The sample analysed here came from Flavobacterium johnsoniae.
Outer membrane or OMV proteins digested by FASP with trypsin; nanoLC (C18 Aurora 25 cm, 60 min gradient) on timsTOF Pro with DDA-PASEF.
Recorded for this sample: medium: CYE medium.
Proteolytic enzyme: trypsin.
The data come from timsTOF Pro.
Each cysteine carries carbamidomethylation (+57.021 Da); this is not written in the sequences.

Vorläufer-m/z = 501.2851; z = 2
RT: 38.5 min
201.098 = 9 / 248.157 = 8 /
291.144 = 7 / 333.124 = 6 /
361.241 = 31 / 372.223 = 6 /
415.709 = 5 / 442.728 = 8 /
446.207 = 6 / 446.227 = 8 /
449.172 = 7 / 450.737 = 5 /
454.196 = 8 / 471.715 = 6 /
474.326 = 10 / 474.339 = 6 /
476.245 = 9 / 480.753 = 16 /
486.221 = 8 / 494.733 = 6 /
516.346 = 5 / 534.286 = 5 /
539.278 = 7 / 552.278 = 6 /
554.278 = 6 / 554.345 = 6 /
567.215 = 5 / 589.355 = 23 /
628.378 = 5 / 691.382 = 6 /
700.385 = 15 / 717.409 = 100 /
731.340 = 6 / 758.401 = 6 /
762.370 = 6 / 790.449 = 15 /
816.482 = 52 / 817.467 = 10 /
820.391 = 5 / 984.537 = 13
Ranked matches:
#1 GQVQDLLTK: 0.99
Mods: none
Theoretical neutral mass: 1000.5553 Da
Explained intensity: 50%
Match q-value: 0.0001
Species: Flavobacterium johnsoniae
Precursor neutral mass: 1000.556 Da
Order taken from the database: G1-Q2, T8-K9
Annotation:
m/z 248.16: y2
m/z 361.24: y3
m/z 474.33: y4
m/z 589.36: y5
m/z 700.39: y6-NH3
m/z 717.41: y6
m/z 816.48: y7